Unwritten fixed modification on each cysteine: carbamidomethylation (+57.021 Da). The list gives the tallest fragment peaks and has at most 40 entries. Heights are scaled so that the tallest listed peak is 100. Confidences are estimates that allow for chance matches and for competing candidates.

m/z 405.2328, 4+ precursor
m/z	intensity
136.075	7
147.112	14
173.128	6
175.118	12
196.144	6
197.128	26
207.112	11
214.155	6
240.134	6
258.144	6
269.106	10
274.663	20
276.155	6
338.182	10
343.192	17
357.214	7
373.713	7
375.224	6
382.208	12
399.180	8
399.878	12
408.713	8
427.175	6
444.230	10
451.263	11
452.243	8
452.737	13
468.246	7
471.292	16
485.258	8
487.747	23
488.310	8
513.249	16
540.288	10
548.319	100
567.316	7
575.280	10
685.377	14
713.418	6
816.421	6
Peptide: QKLDVLQANHPNLK
Match confidence: weak
Alternatives: EKILDELKTPLYR (very weak)
Observed mass: 1616.902 Da
Annotated peaks for the first candidate:
ion	m/z
y1 +K	147.112
y4 +PNL	471.292
y10²⁺	567.316
y3-NH3	357.214
y8-NH3²⁺	452.737
b2-NH3	240.134
b4-NH3	468.246

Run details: The biological material was derived from Arabidopsis thaliana. Sample details: material: whole seedlings; time: 11 days old. The protease used was trypsin. Which instrument and fragmentation? Orbitrap Fusion Lumos and HCD.